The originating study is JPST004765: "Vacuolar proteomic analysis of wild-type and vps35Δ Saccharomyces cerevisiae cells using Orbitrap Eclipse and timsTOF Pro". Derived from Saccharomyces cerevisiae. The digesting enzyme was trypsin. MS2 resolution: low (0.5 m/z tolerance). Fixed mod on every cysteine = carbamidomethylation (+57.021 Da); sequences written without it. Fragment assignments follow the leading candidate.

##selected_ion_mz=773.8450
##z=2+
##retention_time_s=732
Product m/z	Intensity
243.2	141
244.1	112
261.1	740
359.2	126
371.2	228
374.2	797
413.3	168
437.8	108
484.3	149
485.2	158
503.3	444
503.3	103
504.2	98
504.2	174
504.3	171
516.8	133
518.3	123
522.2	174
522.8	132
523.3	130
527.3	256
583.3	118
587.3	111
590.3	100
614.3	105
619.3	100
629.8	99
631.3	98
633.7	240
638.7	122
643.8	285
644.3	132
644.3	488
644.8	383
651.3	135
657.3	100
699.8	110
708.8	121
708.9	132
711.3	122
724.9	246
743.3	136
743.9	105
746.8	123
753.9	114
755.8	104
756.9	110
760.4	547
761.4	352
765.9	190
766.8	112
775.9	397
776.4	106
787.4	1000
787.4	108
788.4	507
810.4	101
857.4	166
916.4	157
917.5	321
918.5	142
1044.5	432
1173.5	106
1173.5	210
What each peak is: 787.4: y6, 374.2: b3, 261.1: b2, 760.4: b6, 503.3: b4, 1044.5: y8, 761.4: b6 M+1, 643.8: y10^2, 527.3: y4, 1173.5: y9, 413.3: y3, 857.4: b7, 485.2: b4-H2O, 916.4: y7, 243.2: b2-H2O, 743.3: b6-NH3, 522.8: y8^2, 587.3: y9^2, 614.3: b5-NH3, 631.3: b5
Best hit: MEIEQEPYNEHK
Match confidence: very strong, 99%
Elemental formula: C66H99N17O24S; Calculated mass: 1545.6770 Da; Intensity explained: 47%; Backbone bonds with an ion: 8 of 11; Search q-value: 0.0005; Neutral mass: 1545.675 Da; Specificity: one end was not made by the enzyme; Order not fixed by the main ion series: M1-E2, E10-K12